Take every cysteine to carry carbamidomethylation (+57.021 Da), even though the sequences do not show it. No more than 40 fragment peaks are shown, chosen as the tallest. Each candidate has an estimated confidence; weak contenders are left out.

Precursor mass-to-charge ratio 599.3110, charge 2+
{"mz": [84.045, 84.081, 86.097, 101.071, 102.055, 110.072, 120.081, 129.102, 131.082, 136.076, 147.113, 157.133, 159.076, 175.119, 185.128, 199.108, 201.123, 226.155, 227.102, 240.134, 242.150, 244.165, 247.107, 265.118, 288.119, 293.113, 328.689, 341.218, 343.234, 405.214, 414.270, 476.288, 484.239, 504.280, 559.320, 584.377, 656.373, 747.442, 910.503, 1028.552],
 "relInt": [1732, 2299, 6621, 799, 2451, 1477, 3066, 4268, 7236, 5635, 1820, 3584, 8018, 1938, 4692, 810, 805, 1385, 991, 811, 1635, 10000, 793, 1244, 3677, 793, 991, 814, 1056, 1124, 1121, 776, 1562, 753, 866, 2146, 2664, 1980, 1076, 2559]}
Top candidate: SAEYYGIAVPK
P(correct): 99%
Molecular formula: C56H84N12O17; Calculated mass: 1196.6077 Da; Mass error: -0.2 ppm; Residues whose order the peaks leave open: S1-A2, G6-I7
Fragment ions:
  84.045 immonium E-H2O
  84.081 immonium K-NH3
  86.097 immonium L/I
  102.055 immonium E
  129.102 y(1)-H2O
  131.082 a(2)
  136.076 immonium Y
  147.113 y(1)
  157.133 internal-IA-CO
  159.076 b(2)
  185.128 internal-IA
  226.155 y(2)-H2O
  242.150 internal-GIA
  244.165 y(2)
  265.118 internal-EY-CO
  288.119 b(3)
  293.113 internal-EY
  341.218 internal-GIAV
  343.234 y(3)
  405.214 internal-YGIA
  414.270 y(4)
  584.377 y(6)
  747.442 y(7)
  910.503 y(8)

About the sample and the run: The sample was obtained from Moorella thermoacetica ATCC 39073. Sample details: strain: ATCC 39073; material: spores; treatment: sporulation at 55 °C; medium: meat liver agar; extract: total spore protein extract. Digestion was done with trypsin. Measured on Exactive Plus (HCD).